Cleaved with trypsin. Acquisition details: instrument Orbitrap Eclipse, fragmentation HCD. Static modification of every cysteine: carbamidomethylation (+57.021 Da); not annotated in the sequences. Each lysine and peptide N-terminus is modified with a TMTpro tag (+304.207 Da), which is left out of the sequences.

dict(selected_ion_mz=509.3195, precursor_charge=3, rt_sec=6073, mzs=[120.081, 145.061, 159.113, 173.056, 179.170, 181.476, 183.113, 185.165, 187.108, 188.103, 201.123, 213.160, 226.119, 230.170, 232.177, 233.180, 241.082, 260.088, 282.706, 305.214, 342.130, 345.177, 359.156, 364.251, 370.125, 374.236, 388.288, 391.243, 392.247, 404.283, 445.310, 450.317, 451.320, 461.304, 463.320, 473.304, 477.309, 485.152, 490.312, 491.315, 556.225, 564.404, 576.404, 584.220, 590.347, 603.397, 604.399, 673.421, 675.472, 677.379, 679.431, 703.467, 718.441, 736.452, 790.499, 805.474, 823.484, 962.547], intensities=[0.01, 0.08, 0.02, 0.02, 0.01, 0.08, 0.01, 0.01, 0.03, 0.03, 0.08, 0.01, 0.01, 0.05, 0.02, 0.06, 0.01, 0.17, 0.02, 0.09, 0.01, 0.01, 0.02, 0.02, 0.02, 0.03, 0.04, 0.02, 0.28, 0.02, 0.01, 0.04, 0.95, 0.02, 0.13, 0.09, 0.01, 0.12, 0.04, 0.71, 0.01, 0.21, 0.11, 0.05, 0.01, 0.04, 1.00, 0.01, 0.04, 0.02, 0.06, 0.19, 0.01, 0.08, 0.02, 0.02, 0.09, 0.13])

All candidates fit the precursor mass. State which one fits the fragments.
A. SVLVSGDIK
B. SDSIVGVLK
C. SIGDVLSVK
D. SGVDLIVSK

The peptide is SVLVSGDIK (A).

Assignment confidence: 99%
Annotation:
mz,ion
145.061,internal SG
159.113,internal VS-CO
173.056,internal GD
185.165,internal VL-CO
187.108,internal VS
213.160,internal VL
260.088,internal SGD
282.706,y2^2+
305.214,tag ion
359.156,internal VSGD
364.251,a1
392.247,b1
451.320,y1
463.320,a2
473.304,b2-H2O
491.315,b2
564.404,y2
576.404,a3
604.399,b3
675.472,a4
679.431,y3
703.467,b4
718.441,y4-H2O
736.452,y4
790.499,b5
805.474,y5-H2O
823.484,y5
962.547,b7